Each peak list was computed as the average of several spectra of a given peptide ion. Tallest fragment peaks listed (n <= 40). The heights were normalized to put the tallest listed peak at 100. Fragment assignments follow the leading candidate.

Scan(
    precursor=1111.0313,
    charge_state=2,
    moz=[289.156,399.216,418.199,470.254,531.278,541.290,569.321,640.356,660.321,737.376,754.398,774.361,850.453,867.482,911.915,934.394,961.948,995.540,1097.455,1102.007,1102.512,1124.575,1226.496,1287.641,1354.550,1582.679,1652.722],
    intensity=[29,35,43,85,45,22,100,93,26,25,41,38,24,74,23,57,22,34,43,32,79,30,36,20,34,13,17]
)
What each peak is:
ion	m/z
b(6)	569.321
b(7)	640.356
b(5)	470.254
precursor-NH3(2+)	1102.512
b(9)	867.482
y(7)	934.394
y(4)	531.278
y(8)	1097.455
y(3)	418.199
b(8)	754.398
y(6)	774.361
y(9)	1226.496
b(4)	399.216
y(10)	1354.550
b(10)	995.540
precursor-H2O(2+)	1102.007
b(11)	1124.575
y(2)	289.156
y(5)	660.321
b(8)-NH3	737.376
b(9)-NH3	850.453
y(15)(2+)	911.915
b(12)	1287.641
y(13)	1652.722
Interpretation: GLEVAVANLQEYC[Carbamidomethyl]NELENR
ID confidence: 99%
Explained intensity: 95% | Bonds covered: 14 of 18 | Order not shown by the fragments: G1-V4, N18-R19

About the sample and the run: The material is from Zea mays. The experiment used CID for fragmentation.